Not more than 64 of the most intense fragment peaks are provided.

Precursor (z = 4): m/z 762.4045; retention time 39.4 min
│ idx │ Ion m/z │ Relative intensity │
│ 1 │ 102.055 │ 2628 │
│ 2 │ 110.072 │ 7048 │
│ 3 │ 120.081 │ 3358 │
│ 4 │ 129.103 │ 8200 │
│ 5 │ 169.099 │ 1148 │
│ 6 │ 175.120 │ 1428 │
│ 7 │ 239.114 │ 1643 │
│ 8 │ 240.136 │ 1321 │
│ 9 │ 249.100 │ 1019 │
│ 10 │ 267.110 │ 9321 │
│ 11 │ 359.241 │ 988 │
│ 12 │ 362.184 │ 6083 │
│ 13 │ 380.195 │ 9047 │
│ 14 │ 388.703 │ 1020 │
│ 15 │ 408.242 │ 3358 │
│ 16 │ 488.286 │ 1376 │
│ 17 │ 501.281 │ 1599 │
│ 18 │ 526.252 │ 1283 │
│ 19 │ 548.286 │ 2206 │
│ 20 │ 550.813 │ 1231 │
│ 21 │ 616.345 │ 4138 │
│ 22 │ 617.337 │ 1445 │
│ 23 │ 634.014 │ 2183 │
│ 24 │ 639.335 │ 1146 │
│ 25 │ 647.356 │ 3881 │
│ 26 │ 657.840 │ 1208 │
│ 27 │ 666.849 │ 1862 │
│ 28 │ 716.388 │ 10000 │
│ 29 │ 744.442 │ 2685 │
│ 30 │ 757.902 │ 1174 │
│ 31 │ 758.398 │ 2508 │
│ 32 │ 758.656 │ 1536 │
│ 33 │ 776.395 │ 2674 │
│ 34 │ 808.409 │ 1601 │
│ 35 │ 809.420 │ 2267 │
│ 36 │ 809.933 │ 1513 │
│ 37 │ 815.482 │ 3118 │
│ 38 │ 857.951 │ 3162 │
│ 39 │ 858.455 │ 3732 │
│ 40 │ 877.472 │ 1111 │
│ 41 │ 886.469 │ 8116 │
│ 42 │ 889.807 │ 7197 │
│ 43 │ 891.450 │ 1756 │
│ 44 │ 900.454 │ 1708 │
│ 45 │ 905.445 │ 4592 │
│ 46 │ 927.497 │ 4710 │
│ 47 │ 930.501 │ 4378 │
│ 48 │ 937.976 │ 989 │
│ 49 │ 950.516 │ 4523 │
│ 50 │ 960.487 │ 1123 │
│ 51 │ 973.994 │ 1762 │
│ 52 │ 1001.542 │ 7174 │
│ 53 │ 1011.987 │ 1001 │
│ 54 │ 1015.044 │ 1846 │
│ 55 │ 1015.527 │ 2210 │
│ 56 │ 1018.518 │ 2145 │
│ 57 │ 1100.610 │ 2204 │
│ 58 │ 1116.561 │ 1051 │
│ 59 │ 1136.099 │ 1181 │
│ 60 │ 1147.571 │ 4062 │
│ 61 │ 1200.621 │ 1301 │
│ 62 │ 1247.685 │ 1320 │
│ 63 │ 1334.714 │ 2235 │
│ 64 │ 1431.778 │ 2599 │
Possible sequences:
1. HEIPAVEELEKGPWPSFVADAKQEALR [99%]
Calculated mass: 3045.5560 Da; Mass error: +10.8 ppm; Share of listed intensity explained: 90%; Bond coverage: 23 of 26; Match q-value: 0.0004; Observed mass: 3045.589 Da
Marked peaks: 175.12 -> y1, 359.24 -> y3, 488.29 -> y4, 616.35 -> y5, 744.44 -> y6, 815.48 -> y7, 408.24 -> y7²⁺, 930.50 -> y8, 1001.54 -> y9, 501.28 -> y9²⁺, 1100.61 -> y10, 550.81 -> y10²⁺, 1247.69 -> y11, 1334.71 -> y12, 1431.78 -> y13, 716.39 -> y13²⁺, 809.42 -> y14²⁺, 857.95 -> y15²⁺, 886.47 -> y16²⁺, 950.52 -> y17²⁺, 634.01 -> y17³⁺, 1015.04 -> y18²⁺, 1136.10 -> y20²⁺, 1200.62 -> y21²⁺, 889.81 -> y24³⁺, 927.50 -> y25³⁺, 267.11 -> b2, 380.20 -> b3, 548.29 -> b5, 647.36 -> b6, 776.40 -> b7, 388.70 -> b7²⁺, 905.45 -> b8, 1018.52 -> b9, 1147.57 -> b10, 666.85 -> b12²⁺, 808.41 -> b14²⁺, 900.45 -> b16²⁺, 973.99 -> b17²⁺, 1116.56 -> b20²⁺, 877.47 -> y16-H2O²⁺, 249.10 -> b2-H2O, 362.18 -> b3-H2O, 758.40 -> b7-H2O, 657.84 -> b12-H2O²⁺, 891.45 -> b16-H2O²⁺, 239.11 -> a2, 757.90 -> p-H2O⁴⁺, 169.10 -> internal-PA, 526.25 -> internal-PAVEE, 639.34 -> internal-PAVEEL, 102.06 -> immonium E, 110.07 -> immonium H, 120.08 -> immonium F, 858.46 -> y15²⁺+i

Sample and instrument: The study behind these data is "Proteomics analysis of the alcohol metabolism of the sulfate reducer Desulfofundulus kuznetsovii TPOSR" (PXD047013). This sample is of Desulfofundulus sp. TPOSR origin. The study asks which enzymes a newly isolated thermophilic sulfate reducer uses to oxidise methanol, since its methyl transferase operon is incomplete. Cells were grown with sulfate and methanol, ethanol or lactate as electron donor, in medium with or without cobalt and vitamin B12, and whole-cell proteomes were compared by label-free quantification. Sample conditions: strain: TPOSR (DSM 110707); genome: GCF_011393055.1; material: cells; treatment: methanol (20 mM) as electron donor; time: mid-exponential phase. Cleavage enzyme: trypsin. Run on Orbitrap Exploris 480, fragmented with HCD.